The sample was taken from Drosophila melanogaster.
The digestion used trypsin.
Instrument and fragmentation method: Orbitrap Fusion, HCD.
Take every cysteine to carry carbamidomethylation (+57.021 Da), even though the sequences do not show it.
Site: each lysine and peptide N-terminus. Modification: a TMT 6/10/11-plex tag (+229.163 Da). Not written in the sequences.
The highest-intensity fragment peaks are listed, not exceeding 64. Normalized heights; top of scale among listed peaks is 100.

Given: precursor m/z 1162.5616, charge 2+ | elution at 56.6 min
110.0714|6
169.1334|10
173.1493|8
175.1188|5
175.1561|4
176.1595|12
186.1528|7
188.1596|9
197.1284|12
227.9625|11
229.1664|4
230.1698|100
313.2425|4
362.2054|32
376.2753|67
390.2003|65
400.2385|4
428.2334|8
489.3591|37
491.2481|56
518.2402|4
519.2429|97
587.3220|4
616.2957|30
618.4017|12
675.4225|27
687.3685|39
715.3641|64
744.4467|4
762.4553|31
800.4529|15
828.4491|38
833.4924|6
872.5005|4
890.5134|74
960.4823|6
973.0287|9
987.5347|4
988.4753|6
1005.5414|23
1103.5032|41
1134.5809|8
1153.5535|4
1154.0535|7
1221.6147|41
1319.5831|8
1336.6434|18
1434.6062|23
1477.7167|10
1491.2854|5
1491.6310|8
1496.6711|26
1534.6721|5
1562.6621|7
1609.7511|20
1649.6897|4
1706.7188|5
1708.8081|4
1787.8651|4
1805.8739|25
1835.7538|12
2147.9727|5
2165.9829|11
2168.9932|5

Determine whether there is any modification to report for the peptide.
No modification to report.

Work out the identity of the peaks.
internal PV-CO at 169.1334, internal PV at 197.1284, tag ion at 230.1698, a(1) at 362.2054, y(1) at 376.2753, b(1) at 390.2003, y(2) at 489.3591, a(2) at 491.2481, b(2) at 519.2429, b(3) at 616.2957, y(3) at 618.4017, y(4) at 675.4225, a(4) at 687.3685, b(4) at 715.3641, y(5)-H2O at 744.4467, y(5) at 762.4553, a(5) at 800.4529, b(5) at 828.4491, y(6) at 833.4924, y(7)-H2O at 872.5005, y(7) at 890.5134, a(6) at 960.4823, y(8)-H2O at 987.5347, b(6) at 988.4753, y(8) at 1005.5414, b(7) at 1103.5032, y(9) at 1134.5809, p-H2O++ at 1153.5535, p-NH3++ at 1154.0535, y(10) at 1221.6147, b(9) at 1319.5831, y(11) at 1336.6434, b(10) at 1434.6062, b(11) at 1491.6310, y(12) at 1496.6711, a(12) at 1534.6721, b(12) at 1562.6621, y(13) at 1609.7511, b(13) at 1649.6897, b(14) at 1706.7188, y(15)-H2O at 1787.8651, y(15) at 1805.8739, b(15) at 1835.7538

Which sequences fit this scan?
CEPVICDSEDGASGELK
Estimated confidence: firm, 99%
Could also be: none found

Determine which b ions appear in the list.
b1, b2, b3, b4, b5, b6, b7, b9, b10, b11, b12, b13, b14 and b15.

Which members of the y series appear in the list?
y1, y2, y3, y4, y5, y6, y7, y8, y9, y10, y11, y12, y13 and y15.